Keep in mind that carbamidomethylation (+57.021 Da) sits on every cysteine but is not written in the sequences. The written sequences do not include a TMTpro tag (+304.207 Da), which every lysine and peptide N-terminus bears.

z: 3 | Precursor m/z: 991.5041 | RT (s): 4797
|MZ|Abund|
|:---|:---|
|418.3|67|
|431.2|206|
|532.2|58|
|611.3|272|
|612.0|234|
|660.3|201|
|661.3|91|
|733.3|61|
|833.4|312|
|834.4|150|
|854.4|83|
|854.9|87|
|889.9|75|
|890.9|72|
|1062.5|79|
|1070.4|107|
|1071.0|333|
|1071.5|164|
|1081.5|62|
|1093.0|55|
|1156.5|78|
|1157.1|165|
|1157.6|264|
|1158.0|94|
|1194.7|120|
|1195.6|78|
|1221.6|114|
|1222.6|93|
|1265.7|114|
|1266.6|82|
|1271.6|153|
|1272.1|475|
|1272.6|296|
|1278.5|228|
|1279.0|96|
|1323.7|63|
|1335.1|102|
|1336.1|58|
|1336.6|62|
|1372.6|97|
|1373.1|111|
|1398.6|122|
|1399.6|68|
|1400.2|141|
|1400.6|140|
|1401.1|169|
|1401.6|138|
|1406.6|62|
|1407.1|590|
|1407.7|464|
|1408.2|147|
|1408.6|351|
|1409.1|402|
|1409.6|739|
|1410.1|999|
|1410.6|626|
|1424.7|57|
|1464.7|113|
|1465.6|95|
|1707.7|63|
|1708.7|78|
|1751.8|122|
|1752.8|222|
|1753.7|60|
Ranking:
#1 LNEGDFTIAGWGADKEGGDQQR 99%
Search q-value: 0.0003
Source protein: Trypsin-like protease (KY5_1984c, A0A291Q5W9)
Position in protein: 159-180
Observed mass: 2971.490 Da
Ions assigned:
b1	418.3
y3	431.2
b2	532.2
y8++	611.3
y6	660.3
y11++	733.3
b5	833.4
b5 isotope	834.4
y13++	854.9
y14++	889.9
y17++	1071.0
b7	1081.5
b15++	1093.0
y19++	1156.5
b16++	1157.6
b8	1194.7
b8 isotope	1195.6
y8 or y20++	1221.6
b9	1265.7
b9 isotope	1266.6
b19++	1272.1
y21++	1278.5
y9	1336.6
b21++	1400.2
y10	1407.7
y11	1464.7
y11 isotope	1465.6
y13	1707.7
y13 isotope	1708.7
b14	1751.8

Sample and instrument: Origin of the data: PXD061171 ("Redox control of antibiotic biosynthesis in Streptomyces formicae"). The origin of the sample is Streptomyces formicae. Sample conditions: material: whole-cell biomass; medium: SFM agar; time: 5 days growth. Cleavage enzyme: trypsin. MS instrument: Orbitrap Eclipse | fragmentation: CID. Fragment m/z values are accurate only to about 0.5.